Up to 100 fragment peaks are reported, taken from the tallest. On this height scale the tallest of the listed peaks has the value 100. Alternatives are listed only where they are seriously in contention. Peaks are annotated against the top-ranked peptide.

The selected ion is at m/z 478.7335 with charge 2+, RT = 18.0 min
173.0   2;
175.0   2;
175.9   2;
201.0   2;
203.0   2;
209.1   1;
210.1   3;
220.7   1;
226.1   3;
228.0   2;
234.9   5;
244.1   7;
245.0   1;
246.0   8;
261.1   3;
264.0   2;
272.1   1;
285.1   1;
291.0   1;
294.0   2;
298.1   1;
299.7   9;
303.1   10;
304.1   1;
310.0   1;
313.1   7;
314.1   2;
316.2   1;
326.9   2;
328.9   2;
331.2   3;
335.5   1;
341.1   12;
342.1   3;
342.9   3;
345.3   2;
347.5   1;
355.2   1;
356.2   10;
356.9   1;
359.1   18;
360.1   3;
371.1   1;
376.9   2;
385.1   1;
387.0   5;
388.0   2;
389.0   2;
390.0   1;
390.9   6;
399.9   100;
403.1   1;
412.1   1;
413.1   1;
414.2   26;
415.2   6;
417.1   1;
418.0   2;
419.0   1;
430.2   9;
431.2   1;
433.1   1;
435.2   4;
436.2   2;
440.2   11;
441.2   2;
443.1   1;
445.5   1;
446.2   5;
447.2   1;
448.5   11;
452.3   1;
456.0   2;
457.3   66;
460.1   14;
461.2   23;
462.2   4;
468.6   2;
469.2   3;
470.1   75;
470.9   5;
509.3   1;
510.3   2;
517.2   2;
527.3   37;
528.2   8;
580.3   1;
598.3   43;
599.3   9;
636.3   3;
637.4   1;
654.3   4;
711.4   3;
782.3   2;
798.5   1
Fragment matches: 399.9 (y7(2+)) | 470.1 (p-H2O(2+)) | 598.3 (y5) | 527.3 (y4) | 359.1 (b3) | 341.1 (b3-H2O) | 440.2 (y3) | 303.1 (y2) | 356.2 (y6(2+)) | 599.3 (y5 M+1) | 430.2 (b4) | 299.7 (y5(2+)) | 528.2 (y4 M+1) | 246.0 (b2) | 654.3 (b6) | 711.4 (y6) | 636.3 (b6-H2O) | 360.1 (b3 M+1) | 331.2 (a3) | 175.0 (y1) | 782.3 (b7) | 228.0 (b2-H2O) | 441.2 (y3 M+1) | 431.2 (b4 M+1) | 637.4 (b6-H2O M+1)
Proposed peptide: [+43.0058]-DSLASHQR - 0.80; or something unlisted - 0.20
Neutral mass: 955.452 Da

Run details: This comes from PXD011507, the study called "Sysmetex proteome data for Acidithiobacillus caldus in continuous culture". Sampled organism(s): Acidithiobacillus caldus. Reference proteome of the acidophilic sulfur-oxidising bacterium Acidithiobacillus caldus grown axenically in continuous culture, part of a biomining project studying planktonic and biofilm cells of single and mixed acidophile cultures on chalcopyrite. Experimental condition: strain: DSM 8584; genome: GCF_000175575.2; setting: axenic continuous culture, 38 °C; medium: Mackintosh basal salt medium with 5 mM potassium tetrathionate, pH 2.0. Protease used: trypsin. Fragmentation: CID; instrument: LTQ Orbitrap Elite. Expect fragment mass errors of up to 0.5 m/z.